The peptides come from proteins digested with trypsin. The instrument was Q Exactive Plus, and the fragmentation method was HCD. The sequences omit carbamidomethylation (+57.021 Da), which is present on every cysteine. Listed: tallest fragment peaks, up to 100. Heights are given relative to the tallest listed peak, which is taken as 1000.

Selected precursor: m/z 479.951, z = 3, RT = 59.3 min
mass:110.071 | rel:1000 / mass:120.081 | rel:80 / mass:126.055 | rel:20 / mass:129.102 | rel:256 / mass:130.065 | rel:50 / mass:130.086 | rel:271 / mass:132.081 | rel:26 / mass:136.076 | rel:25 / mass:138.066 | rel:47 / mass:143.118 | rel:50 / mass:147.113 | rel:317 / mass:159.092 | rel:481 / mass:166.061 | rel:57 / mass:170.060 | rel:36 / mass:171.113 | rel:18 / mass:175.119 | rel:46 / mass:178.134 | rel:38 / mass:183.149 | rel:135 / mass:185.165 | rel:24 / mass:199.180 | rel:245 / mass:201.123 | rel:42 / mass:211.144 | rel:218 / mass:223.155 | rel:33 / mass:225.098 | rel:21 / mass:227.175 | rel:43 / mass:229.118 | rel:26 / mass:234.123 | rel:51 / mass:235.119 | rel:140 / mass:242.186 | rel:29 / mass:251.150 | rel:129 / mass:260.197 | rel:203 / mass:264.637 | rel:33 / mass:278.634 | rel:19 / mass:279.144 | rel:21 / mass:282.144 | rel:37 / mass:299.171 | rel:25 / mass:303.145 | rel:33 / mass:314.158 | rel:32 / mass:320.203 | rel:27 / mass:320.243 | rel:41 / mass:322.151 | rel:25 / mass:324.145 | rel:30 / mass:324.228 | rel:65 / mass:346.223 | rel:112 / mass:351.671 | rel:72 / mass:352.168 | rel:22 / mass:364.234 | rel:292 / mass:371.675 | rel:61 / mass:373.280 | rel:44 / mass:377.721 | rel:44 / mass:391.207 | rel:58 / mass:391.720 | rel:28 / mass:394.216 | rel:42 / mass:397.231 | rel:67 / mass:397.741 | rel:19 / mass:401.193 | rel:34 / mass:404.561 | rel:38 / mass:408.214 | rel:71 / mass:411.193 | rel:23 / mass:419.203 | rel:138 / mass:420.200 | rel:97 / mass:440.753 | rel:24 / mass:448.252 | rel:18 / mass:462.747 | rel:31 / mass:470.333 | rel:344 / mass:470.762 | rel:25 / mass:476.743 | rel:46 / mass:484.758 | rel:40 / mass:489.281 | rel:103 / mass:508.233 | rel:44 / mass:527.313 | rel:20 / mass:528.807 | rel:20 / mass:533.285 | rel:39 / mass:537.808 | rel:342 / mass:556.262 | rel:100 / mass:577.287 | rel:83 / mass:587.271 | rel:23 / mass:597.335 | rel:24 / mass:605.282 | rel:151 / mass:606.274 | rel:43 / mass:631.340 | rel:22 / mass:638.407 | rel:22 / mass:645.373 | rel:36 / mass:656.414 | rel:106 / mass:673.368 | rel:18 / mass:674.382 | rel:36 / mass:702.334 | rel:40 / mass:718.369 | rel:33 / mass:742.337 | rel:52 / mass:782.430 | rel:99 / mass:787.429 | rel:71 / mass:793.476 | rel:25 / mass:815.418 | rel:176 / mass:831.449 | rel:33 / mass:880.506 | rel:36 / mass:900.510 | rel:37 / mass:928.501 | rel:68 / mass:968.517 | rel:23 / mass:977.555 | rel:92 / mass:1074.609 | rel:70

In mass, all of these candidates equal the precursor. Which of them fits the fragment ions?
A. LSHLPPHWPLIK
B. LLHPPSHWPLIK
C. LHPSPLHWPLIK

Option B: LLHPPSHWPLIK. Number of matched b and y ions: 13 for A, 20 for B and 13 for C.

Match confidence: firm, 99%
Ions assigned:
ion	m/z
y1	147.11
y2	260.20
y3	373.28
y4	470.33
y5	656.41
y6	793.48
y7	880.51
y7++	440.75
y8	977.56
y8++	489.28
y9	1074.61
y9++	537.81
y10+++	404.56
b2	227.18
b3	364.23
b6	645.37
b7	782.43
b7++	391.72
b8	968.52
b8++	484.76
b9++	533.29
y1-H2O	129.10
y1-NH3	130.09
y2-H2O	242.19
y9-H2O++	528.81
y10-H2O++	597.34
b3-H2O	346.22
a2	199.18
internal PL-CO	183.15
internal PL	211.14
internal LH-CO	223.16
internal SH	225.10
internal HP	235.12
internal LH	251.15
internal PPS	282.14
internal PSH	322.15
internal HW	324.15
internal PLI	324.23
internal HPPS	419.20
internal PSHW	508.23
internal PPSHW	605.28
internal PPSHWP	702.33
internal PSHWPL	718.37
Imm-H	110.07
Imm-W	159.09